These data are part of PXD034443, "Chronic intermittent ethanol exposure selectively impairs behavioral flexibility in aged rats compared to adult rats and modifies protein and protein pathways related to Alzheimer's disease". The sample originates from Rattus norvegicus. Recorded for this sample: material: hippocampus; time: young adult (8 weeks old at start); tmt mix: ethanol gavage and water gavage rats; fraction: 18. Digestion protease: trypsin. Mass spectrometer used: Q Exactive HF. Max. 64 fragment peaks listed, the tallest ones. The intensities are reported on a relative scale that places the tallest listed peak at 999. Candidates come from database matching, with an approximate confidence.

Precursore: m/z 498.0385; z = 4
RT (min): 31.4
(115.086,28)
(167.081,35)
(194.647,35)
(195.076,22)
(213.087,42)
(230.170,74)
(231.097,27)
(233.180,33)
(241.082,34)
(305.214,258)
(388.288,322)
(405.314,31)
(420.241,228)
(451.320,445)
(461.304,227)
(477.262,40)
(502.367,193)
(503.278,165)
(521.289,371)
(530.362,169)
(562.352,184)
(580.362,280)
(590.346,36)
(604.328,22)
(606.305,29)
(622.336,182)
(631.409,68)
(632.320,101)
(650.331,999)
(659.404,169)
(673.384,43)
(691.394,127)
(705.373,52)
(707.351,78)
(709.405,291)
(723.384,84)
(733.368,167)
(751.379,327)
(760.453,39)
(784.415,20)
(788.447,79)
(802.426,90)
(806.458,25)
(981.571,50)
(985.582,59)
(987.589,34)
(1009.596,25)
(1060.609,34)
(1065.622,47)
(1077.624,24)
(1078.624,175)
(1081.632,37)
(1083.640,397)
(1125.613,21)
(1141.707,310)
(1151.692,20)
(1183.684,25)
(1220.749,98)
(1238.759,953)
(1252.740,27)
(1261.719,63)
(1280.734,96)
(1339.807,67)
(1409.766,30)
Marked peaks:
451.320	y1 +K(tmtpro)
580.362	y2 +E
709.405	y3 +E
1141.707	y4 +K(tmtpro)
1238.759	y5 +P
1339.807	y6 +T
420.241	b1 +(tmtpro)-D
521.289	b2 +T
650.331	b3 +E
751.379	b4 +T
1280.734	b6 +PK(tmtpro)
1409.766	b7 +E
562.352	y2-H2O
691.394	y3-H2O
1220.749	y5-H2O
503.278	b2-H2O
632.320	b3-H2O
733.368	b4-H2O
622.336	a3
723.384	a4
1252.740	a6
213.087	TE-H2O internal
231.097	TE internal
502.367	PK(tmtpro)-CO internal
530.362	PK(tmtpro) internal
631.409	TPK(tmtpro) internal
659.404	PK(tmtpro)E internal
760.453	ETPK(tmtpro) internal
788.447	PK(tmtpro)EE internal
305.214	tag ion
Rank 1: (tmtpro)-DTETPK(tmtpro)EEK(tmtpro), 99%
Elemental formula: C68[13C]21H148N14[15N]6O29; Monoisotopic mass: 1988.1248 Da; Precursor error: +0.1 ppm; Intensity explained: 74%; Cleavages seen: 8 of 8; Species: Rattus norvegicus; Residues whose order the peaks leave open: none